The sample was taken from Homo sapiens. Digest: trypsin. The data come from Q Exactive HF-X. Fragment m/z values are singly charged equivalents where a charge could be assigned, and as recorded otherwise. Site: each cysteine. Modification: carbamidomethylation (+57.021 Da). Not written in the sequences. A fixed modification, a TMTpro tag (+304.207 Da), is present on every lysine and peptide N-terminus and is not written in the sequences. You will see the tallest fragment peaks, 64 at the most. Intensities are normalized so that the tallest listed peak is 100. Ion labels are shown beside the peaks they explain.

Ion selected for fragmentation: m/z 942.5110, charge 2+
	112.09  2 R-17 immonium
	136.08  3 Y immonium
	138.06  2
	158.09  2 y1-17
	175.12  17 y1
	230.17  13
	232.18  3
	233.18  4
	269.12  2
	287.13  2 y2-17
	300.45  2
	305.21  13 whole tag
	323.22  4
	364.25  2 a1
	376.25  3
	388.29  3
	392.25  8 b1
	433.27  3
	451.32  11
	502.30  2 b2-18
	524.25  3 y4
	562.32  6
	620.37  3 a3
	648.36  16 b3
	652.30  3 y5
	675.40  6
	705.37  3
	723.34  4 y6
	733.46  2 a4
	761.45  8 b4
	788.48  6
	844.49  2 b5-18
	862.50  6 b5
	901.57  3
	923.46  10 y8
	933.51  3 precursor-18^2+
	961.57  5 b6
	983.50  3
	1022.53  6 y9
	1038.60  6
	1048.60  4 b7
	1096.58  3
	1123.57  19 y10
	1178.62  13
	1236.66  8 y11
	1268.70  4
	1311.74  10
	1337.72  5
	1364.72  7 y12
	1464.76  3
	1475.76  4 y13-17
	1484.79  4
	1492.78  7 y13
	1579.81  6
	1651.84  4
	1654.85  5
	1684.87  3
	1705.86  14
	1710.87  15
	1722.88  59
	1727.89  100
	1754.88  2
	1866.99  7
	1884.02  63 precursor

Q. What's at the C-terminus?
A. R (arginine).

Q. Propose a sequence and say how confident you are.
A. SQQITVSLAQGYER (very high)